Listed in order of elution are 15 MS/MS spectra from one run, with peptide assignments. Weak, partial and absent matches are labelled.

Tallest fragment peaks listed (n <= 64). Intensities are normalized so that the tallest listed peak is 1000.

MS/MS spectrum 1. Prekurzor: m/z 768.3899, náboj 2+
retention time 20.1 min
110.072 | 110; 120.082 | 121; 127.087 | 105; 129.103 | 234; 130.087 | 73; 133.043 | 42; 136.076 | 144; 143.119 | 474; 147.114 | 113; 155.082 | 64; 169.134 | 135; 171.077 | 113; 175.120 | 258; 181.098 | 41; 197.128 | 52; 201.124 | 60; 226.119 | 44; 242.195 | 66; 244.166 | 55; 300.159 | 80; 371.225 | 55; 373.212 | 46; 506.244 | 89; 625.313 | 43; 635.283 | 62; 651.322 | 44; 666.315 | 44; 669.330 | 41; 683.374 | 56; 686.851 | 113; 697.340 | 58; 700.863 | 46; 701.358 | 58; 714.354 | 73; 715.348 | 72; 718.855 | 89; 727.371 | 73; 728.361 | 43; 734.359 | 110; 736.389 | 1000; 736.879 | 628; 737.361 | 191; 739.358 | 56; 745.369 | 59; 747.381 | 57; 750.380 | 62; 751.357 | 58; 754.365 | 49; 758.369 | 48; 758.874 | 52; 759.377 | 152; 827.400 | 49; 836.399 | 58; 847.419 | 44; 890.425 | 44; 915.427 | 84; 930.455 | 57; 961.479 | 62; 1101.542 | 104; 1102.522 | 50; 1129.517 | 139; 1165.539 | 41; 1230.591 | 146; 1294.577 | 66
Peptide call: VK[Methyl]EGM[Oxidation]NIVEAMER
Assignment confidence: 90%
Formula: C63H110N18O22S2
Fragment assignments:
* 736.389 = parent-CH4SO++
* 175.120 = y1
* 759.377 = parent-H2O++
* 686.851 = y12-CH4SO++
* 734.359 = y6
* 1101.542 = b10
* 506.244 = y4
* 718.855 = y12++
* 1294.577 = y11
* 635.283 = y5
* 961.479 = y8
* 371.225 = b3
* 847.419 = y7
* 1165.539 = y10

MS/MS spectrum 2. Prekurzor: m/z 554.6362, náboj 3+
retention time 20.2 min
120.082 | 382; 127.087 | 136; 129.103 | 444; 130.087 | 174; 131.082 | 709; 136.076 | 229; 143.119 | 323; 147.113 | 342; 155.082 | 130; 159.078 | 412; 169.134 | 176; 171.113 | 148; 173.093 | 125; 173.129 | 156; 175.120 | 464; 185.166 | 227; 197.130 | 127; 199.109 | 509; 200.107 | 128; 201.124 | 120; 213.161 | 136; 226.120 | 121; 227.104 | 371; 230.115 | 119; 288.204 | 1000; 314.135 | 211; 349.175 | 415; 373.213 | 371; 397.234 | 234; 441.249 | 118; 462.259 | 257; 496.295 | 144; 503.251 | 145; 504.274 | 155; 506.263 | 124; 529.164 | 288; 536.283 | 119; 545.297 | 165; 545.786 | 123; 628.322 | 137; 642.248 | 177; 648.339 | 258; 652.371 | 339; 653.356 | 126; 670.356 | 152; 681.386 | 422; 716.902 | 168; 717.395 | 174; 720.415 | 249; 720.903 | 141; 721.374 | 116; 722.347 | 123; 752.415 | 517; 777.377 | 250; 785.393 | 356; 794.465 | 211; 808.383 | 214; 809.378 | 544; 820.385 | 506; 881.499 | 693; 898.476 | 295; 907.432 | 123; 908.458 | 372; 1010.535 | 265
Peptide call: SAAETVTK[Methyl]GGIM[Oxidation]LPEK
Assignment confidence: 30%
Fragment assignments:
* 131.082 = a2
* 752.415 = y14++
* 129.103 = y1-H2O
* 159.078 = b2
* 373.213 = y3
* 785.393 = b8-NH3
* 147.113 = y1
* 652.371 = y12++
* 898.476 = b10-H2O
* 720.415 = y14-CH4SO++
* 130.087 = y1-NH3
* 716.902 = y13++
* 230.115 = b3

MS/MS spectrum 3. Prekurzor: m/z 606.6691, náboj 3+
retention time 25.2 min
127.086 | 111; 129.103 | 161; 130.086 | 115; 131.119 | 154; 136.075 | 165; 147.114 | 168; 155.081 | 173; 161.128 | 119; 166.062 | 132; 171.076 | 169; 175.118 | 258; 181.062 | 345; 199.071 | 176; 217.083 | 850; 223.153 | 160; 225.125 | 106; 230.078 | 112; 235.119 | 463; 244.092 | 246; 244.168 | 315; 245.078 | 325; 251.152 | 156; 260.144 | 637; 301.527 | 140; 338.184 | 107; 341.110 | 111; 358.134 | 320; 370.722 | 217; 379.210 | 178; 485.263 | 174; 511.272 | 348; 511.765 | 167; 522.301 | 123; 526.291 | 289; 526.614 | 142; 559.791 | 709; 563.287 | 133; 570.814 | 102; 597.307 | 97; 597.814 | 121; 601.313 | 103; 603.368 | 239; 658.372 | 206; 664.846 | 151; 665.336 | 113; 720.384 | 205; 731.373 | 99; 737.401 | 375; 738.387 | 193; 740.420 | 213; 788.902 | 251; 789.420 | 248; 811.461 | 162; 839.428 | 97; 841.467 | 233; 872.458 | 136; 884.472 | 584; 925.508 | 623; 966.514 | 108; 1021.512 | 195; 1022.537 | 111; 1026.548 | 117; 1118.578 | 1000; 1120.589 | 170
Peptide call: no confident match

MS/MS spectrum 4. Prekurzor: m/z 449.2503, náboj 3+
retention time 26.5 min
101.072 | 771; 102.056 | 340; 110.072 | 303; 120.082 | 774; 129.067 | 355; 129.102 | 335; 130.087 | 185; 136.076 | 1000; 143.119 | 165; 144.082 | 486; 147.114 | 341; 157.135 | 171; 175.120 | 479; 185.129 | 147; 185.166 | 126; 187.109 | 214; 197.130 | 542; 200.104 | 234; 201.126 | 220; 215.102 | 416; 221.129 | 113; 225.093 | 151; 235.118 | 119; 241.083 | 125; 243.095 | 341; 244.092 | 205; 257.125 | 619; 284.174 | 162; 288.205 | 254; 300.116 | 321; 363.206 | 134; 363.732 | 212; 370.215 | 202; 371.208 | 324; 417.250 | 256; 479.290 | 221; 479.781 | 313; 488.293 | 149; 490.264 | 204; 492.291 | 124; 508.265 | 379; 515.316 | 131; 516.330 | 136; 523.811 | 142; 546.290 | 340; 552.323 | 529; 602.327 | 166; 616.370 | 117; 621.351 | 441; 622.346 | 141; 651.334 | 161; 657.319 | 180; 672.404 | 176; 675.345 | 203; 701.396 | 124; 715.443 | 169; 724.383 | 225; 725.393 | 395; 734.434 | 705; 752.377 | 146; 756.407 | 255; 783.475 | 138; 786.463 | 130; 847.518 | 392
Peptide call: [Formyl]-DVGAQILLHSHK
Assignment confidence: 85%
Formula: C59H96N18O18
Fragment assignments:
* 101.072 = imm Q
* 734.434 = y6
* 257.125 = internal GAQ
* 552.323 = y10++
* 621.351 = y5
* 215.102 = a2
* 725.393 = b7
* 847.518 = y7
* 508.265 = y4
* 147.114 = y1
* 129.102 = y1-H2O
* 371.208 = y3
* 300.116 = b3
* 479.781 = y8-NH3++
* 110.072 = imm H
* 479.290 = y8-H2O++
* 130.087 = y1-NH3
* 284.174 = y2
* 488.293 = y8++
* 523.811 = y9++

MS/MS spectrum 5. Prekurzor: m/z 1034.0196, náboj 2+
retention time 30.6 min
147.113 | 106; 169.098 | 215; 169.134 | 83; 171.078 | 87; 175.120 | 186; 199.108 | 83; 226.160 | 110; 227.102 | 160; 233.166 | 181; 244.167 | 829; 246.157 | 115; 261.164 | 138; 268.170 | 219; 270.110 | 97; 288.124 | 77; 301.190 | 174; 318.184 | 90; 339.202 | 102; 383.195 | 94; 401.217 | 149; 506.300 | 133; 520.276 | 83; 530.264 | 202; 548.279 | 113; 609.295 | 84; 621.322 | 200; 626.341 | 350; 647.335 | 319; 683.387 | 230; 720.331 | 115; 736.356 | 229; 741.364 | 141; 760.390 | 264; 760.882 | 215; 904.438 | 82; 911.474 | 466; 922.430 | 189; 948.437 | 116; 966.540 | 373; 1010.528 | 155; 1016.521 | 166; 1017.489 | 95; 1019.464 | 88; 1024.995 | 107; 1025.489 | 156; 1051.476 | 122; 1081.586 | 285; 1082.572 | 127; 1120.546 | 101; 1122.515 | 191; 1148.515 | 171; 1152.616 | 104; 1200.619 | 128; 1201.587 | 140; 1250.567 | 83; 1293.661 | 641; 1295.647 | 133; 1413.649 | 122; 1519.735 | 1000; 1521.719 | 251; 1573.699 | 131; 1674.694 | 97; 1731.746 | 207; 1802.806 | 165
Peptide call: FLGTEPEPDAVGLDSGH[Carbamidomethyl]IR
Assignment confidence: 70%
Fragment assignments:
* 1519.735 = y14
* 1293.661 = y12
* 911.474 = y8
* 626.341 = y5
* 647.335 = y12++
* 1081.586 = y10
* 760.390 = y14++
* 530.264 = b5-H2O
* 175.120 = y1
* 233.166 = a2
* 227.102 = internal EP
* 1025.489 = parent-NH3++
* 1010.528 = y9
* 401.217 = b4-H2O
* 741.364 = y6
* 261.164 = b2
* 548.279 = b5
* 1024.995 = parent-H2O++
* 383.195 = internal PDAV
* 318.184 = b3
* 609.295 = internal PEPDAV
* 199.108 = internal EP-CO

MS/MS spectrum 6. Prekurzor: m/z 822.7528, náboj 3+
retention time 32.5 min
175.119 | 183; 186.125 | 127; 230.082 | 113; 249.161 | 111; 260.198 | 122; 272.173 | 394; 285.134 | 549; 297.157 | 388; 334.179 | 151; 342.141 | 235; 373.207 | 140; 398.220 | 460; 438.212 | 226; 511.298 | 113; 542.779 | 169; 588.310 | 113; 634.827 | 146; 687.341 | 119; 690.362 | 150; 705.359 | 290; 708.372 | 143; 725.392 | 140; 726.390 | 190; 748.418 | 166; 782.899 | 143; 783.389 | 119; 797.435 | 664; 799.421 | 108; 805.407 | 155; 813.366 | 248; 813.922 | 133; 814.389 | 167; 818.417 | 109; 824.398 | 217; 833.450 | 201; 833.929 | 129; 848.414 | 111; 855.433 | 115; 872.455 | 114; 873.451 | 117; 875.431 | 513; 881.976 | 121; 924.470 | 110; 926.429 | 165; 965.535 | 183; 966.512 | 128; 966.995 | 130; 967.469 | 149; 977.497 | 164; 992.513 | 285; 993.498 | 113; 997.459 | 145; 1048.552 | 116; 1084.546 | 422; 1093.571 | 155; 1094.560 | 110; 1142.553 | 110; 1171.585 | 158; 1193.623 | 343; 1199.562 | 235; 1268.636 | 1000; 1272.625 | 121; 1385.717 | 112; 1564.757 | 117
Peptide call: FHILSQAPAQPSPDM[Carbamidomethyl]FQLEPR
Assignment confidence: 45%
Next best: FHILSQAPAQPSPDMFQLE[Carbamidomethyl]PR (25%)
The site of the modification is ambiguous.
Fragment assignments, assuming the first:
* 797.435 = b7
* 285.134 = b2
* 398.220 = b3
* 272.173 = y2
* 297.157 = internal QAP
* 726.390 = b6
* 175.119 = y1
* 965.535 = b9
* 926.429 = y16-NH3++
* 977.497 = y7
* 1093.571 = b10
* 708.372 = b6-H2O
* 687.341 = y11++
* 511.298 = b4

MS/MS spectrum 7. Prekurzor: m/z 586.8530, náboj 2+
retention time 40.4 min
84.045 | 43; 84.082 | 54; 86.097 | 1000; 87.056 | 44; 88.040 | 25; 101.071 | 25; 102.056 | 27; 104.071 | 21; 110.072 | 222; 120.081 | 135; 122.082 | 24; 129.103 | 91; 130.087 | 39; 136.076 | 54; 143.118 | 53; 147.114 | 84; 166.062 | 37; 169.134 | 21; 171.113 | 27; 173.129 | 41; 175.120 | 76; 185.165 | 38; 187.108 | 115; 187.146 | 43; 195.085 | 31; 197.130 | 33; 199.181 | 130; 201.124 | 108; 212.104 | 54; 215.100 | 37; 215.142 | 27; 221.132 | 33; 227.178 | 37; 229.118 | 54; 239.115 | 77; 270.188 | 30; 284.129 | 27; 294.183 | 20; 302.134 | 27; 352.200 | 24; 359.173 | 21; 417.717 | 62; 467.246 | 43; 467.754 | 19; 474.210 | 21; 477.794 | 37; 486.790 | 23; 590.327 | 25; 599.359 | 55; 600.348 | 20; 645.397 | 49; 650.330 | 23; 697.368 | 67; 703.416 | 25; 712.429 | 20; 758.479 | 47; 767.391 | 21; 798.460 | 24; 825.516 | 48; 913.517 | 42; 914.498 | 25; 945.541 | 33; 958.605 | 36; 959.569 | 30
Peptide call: DVSLLTQK[Formyl]LK
Assignment confidence: 60%
Next best: DVSLLT[Formyl]QKLK (5%)
The site of the modification is ambiguous.
Fragment assignments, assuming the first:
* 86.097 = imm L/I
* 187.108 = a2
* 129.103 = y1-H2O
* 147.114 = y1
* 84.082 = imm K-NH3
* 645.397 = y5
* 758.479 = y6
* 84.045 = imm Q-NH3
* 913.517 = b8
* 130.087 = y1-NH3
* 215.100 = b2
* 958.605 = y8
* 284.129 = b3-H2O
* 302.134 = b3
* 88.040 = a1
* 101.071 = imm Q

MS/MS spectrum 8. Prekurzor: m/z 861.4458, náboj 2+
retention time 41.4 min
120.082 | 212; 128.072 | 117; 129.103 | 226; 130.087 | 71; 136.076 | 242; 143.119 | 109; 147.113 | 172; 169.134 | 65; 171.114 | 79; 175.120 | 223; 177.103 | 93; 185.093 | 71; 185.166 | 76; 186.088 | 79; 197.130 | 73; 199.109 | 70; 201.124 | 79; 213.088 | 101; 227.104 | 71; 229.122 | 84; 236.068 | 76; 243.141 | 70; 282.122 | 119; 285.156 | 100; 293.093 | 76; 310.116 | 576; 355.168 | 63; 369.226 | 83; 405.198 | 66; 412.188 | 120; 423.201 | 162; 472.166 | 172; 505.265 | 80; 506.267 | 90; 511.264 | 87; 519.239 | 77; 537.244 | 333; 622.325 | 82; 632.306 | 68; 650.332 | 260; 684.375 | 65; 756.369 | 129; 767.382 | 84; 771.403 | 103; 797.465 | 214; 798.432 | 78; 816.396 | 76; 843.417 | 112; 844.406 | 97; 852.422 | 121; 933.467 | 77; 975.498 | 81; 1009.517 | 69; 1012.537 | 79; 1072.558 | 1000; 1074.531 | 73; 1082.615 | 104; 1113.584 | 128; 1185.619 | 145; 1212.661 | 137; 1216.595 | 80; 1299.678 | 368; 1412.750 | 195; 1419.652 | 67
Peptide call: [Carbamidomethyl]-DHINLPGFSGQNPLR
Assignment confidence: 40%
Next best: DH[Carbamidomethyl]INLPGFSGQNPLR (30%)
The site of the modification is ambiguous.
Fragment assignments, assuming the first:
* 1072.558 = y10
* 310.116 = b2
* 1299.678 = y12
* 537.244 = b4
* 650.332 = b5
* 175.120 = y1
* 120.082 = imm F
* 1412.750 = y13
* 423.201 = b3
* 1185.619 = y11
* 852.422 = parent-H2O++
* 282.122 = a2
* 771.403 = y7
* 975.498 = y9
* 186.088 = internal GQ
* 933.467 = b8-H2O
* 519.239 = b4-H2O
* 632.306 = b5-H2O
* 684.375 = y6

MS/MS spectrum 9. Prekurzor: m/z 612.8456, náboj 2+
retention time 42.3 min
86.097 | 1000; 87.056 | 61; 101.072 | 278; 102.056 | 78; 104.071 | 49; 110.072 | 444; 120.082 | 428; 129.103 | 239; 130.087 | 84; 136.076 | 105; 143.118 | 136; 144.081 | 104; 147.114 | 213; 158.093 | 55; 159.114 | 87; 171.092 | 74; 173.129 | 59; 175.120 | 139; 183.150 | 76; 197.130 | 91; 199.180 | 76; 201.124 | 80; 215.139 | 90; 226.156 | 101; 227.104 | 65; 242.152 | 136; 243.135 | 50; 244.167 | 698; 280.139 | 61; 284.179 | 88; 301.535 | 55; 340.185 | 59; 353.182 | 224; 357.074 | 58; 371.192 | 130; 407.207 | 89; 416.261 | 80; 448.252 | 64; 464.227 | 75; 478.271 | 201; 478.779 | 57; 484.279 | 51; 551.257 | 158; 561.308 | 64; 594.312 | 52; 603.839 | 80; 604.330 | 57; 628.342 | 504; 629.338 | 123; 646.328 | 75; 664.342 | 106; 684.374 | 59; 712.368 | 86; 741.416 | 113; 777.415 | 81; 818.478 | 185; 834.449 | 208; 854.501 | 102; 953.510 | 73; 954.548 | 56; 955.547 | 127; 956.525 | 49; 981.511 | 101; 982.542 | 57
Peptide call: [Formyl]-LQHGSILGFPK
Assignment confidence: 80%
Fragment assignments:
* 86.097 = imm L/I
* 244.167 = y2
* 110.072 = imm H
* 120.082 = imm F
* 101.072 = imm Q
* 129.103 = y1-H2O
* 147.114 = y1
* 834.449 = b8
* 478.271 = y9++
* 818.478 = y8
* 551.257 = b5
* 242.152 = a2
* 955.547 = y9
* 664.342 = b6
* 981.511 = b9
* 226.156 = y2-H2O
* 407.207 = b3
* 130.087 = y1-NH3
* 777.415 = b7
* 201.124 = internal SI
* 603.839 = parent-H2O++
* 646.328 = b6-H2O
* 464.227 = b4
* 448.252 = y4
* 173.129 = internal SI-CO
* 604.330 = parent-NH3++

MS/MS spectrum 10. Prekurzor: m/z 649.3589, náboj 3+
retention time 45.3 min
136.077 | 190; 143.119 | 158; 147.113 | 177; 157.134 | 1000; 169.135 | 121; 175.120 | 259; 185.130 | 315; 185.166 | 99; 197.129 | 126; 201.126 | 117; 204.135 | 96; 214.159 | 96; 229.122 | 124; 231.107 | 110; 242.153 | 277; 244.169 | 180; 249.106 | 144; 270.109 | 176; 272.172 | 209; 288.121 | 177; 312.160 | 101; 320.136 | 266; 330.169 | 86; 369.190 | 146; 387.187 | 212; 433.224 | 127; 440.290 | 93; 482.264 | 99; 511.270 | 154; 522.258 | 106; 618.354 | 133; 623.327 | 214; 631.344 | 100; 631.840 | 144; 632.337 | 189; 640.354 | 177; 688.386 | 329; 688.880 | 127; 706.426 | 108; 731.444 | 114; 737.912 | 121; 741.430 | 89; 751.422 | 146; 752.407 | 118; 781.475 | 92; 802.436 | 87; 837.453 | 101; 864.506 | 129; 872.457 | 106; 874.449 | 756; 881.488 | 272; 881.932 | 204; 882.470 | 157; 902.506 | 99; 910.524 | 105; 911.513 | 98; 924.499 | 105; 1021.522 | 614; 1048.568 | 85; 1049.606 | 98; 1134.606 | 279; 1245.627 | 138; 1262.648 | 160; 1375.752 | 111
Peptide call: ALGTEVIQLFPEK[Methyl]GNMGK
Assignment confidence: 60%
Next best: ALGTEVIQLFPE[Methyl]KGNMGK (25%)
The site of the modification is ambiguous.
Fragment assignments, assuming the first:
* 157.134 = a2
* 874.449 = y8
* 1021.522 = y9
* 688.386 = y12++
* 185.130 = b2
* 1134.606 = y10
* 242.153 = b3
* 881.488 = y16++
* 623.327 = y11-NH3++
* 632.337 = y11++ isotope
* 288.121 = internal GTE
* 147.113 = y1
* 270.109 = internal GTE-H2O
* 1262.648 = y11
* 511.270 = y9++
* 631.840 = y11++
* 1245.627 = y11-NH3
* 229.122 = internal EV
* 737.912 = y13++
* 201.126 = internal EV-CO
* 1375.752 = y12
* 872.457 = y16-H2O++
* 312.160 = internal TEV-H2O
* 204.135 = y2
* 214.159 = a3
* 802.436 = y14++
* 330.169 = internal TEV

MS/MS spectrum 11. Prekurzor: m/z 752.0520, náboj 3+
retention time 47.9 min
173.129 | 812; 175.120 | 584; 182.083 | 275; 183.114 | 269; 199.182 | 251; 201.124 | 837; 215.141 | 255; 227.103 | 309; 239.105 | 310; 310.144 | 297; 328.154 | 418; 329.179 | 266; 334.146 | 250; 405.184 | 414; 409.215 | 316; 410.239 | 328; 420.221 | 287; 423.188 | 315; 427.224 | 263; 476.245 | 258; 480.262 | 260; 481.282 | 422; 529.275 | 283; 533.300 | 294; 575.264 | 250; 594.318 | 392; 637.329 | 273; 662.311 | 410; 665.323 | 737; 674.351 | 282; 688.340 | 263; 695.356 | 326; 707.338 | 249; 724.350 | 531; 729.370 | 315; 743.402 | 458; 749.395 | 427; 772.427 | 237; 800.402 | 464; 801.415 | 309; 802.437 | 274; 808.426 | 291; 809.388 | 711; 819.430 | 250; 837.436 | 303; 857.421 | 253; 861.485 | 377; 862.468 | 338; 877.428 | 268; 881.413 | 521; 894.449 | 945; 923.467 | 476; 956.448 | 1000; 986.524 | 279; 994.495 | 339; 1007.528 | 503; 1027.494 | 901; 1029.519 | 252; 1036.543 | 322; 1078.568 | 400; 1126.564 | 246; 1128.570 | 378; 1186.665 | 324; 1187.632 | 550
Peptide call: TVQPKPDYGAAVAFFE[Carbamidomethyl]ETAR
Assignment confidence: 70%
Next best: TVQPKPDYGAAVAFFEE[Carbamidomethyl]TAR (5%)
The site of the modification is ambiguous.
Fragment assignments, assuming the first:
* 956.448 = y7
* 1027.494 = y8
* 201.124 = b2
* 173.129 = a2
* 809.388 = y6
* 175.120 = y1
* 881.413 = b16-NH3++
* 749.395 = b7-NH3
* 662.311 = y5
* 1128.570 = b11
* 409.215 = b4-NH3
* 529.275 = b10++
* 183.114 = b2-H2O
* 329.179 = b3
* 476.245 = y4
* 1126.564 = y9

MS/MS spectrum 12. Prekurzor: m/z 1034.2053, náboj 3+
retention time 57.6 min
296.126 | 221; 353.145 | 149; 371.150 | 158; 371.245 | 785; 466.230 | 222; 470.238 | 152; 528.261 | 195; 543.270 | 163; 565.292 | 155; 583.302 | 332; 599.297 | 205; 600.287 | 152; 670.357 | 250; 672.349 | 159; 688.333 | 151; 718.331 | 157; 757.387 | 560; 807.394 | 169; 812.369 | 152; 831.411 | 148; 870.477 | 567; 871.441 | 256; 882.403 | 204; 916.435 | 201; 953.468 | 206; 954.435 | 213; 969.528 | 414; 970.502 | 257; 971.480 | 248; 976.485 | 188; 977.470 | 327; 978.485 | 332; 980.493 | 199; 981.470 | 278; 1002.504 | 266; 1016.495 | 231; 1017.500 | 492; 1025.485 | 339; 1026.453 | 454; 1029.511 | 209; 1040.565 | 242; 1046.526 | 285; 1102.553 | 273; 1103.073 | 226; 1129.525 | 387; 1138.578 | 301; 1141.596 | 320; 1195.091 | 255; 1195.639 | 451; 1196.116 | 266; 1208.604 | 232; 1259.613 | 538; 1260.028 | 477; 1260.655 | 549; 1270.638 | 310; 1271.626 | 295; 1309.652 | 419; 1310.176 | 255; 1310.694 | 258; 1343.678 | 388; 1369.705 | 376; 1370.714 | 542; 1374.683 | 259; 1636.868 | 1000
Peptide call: IGPSEVENALMEH[Carbamidomethyl]PAVVETAVISSPDPVR
Assignment confidence: 50%
Next best: IGPSEVE[Carbamidomethyl]NALMEHPAVVETAVISSPDPVR (10%); IGPSEVENALME[Carbamidomethyl]HPAVVETAVISSPDPVR (5%)
The site of the modification is ambiguous.
Fragment assignments, assuming the first:
* 1636.868 = y16
* 371.245 = y3
* 870.477 = y8
* 757.387 = y7
* 1370.714 = y13 isotope
* 1259.613 = b24++
* 969.528 = y9
* 1369.705 = y13
* 583.302 = b6
* 1141.596 = y11
* 1270.638 = y12
* 1102.553 = y20++
* 1195.091 = y22++
* 670.357 = y6
* 971.480 = b18-H2O++
* 1040.565 = y10
* 466.230 = b5-H2O
* 980.493 = b18++
* 371.150 = internal GPSE
* 565.292 = b6-H2O

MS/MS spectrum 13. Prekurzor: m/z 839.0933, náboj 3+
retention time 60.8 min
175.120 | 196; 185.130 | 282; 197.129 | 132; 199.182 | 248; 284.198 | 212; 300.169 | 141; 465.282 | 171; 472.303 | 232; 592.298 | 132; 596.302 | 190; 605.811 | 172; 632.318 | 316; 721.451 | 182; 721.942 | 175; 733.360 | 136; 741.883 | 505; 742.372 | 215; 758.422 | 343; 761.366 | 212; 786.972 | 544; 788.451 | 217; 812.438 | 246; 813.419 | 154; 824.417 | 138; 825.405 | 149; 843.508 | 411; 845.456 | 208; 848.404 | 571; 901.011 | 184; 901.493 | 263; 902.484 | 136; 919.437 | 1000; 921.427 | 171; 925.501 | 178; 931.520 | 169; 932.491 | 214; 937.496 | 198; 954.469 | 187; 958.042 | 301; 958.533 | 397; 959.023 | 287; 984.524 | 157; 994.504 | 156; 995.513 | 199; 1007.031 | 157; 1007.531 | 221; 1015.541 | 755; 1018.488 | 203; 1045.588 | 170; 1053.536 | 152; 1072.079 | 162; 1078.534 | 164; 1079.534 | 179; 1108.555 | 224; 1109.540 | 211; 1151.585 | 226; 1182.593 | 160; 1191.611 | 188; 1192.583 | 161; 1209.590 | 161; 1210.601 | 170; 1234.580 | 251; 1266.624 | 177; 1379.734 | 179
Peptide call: AIVAGDE[Carbamidomethyl]VIQEVDTVASEC[Carbamidomethyl]PSLR
Assignment confidence: 40%
Next best: AIVAGD[Carbamidomethyl]EVIQEVDTVASEC[Carbamidomethyl]PSLR (30%)
The site of the modification is ambiguous.
Fragment assignments, assuming the first:
* 919.437 = y8
* 848.404 = y7
* 632.318 = y5
* 185.130 = b2
* 1234.580 = y11
* 284.198 = b3
* 761.366 = y6
* 1018.488 = y9
* 175.120 = y1
* 925.501 = b9
* 1182.593 = b11

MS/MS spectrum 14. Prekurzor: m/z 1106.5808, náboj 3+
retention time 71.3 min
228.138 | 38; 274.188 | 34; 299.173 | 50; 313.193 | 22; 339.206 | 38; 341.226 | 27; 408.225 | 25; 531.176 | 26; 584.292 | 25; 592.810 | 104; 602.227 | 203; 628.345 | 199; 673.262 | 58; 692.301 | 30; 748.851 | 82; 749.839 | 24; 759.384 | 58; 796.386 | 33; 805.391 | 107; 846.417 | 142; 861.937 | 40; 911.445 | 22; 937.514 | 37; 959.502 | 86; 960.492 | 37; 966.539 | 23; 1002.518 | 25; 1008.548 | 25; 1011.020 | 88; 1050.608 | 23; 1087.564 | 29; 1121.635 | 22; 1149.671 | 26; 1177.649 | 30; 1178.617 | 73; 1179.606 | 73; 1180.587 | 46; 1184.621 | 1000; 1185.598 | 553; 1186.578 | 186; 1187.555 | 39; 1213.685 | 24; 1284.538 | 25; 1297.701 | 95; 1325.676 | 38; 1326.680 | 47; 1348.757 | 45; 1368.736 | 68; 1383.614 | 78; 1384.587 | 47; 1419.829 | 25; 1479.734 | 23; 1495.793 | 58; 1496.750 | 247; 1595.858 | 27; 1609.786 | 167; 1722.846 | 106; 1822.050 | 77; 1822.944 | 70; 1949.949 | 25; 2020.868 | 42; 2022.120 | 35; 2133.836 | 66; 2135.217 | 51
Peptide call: C[Pyro-carbamidomethyl]TATNAAGTTQSHVLLLVQALPQISMPQEVR
Assignment confidence: 70%
Fragment assignments:
* 1184.621 = y10
* 602.227 = b6
* 628.345 = y5
* 1609.786 = b16
* 846.417 = y7
* 805.391 = b16++
* 1722.846 = b17
* 592.810 = y10++
* 1297.701 = y11
* 1011.020 = b20++
* 959.502 = y8
* 748.851 = b15++
* 1383.614 = b14
* 1822.050 = y16
* 1368.736 = y12
* 673.262 = b7
* 759.384 = y6
* 299.173 = internal VQA
* 861.937 = b17++
* 339.206 = internal LPQ
* 228.138 = internal VQ
* 274.188 = y2
* 796.386 = b16-H2O++
* 692.301 = b14++
* 1087.564 = y9
* 1595.858 = y14
* 531.176 = b5
* 1949.949 = b19
* 1284.538 = b13
* 584.292 = y10-NH3++
* 1479.734 = y13-NH3
* 911.445 = b18++

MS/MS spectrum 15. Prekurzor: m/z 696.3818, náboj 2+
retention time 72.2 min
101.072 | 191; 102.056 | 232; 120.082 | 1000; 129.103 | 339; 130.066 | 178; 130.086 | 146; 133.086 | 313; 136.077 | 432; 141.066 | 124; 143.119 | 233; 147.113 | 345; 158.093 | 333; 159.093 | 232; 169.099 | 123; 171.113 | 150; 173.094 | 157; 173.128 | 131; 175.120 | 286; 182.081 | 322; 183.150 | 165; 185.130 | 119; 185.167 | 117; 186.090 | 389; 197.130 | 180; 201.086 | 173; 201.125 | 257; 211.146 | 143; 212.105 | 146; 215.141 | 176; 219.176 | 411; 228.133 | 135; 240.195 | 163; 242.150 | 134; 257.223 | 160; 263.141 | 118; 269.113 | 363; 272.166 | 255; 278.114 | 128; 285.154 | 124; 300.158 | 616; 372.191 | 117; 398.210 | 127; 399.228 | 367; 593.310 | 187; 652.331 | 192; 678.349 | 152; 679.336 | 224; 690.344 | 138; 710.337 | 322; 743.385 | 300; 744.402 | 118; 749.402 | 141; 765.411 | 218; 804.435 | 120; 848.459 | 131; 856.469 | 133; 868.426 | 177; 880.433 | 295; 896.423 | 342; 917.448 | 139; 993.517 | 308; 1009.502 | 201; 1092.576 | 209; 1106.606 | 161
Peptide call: [Formyl]-TAVVIDLGEAFTK
Assignment confidence: 85%
Formula: C63H102N14O21
Fragment assignments:
* 120.082 = imm F
* 300.158 = b3
* 399.228 = b4
* 147.113 = y1
* 129.103 = y1-H2O
* 993.517 = y9
* 880.433 = y8
* 272.166 = a3
* 102.056 = a1
* 765.411 = y7
* 1092.576 = y10
* 652.331 = y6
* 201.086 = b2
* 173.094 = a2
* 130.086 = y1-NH3

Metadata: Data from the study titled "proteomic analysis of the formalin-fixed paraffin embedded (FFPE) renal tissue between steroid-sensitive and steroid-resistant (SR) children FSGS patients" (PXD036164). The material is from Homo sapiens. Conditions of this sample: material: kidney biopsy, formalin-fixed paraffin-embedded; clinical group: focal segmental glomerulosclerosis (children). Protease used: trypsin. Data were collected with HCD fragmentation on Q Exactive HF.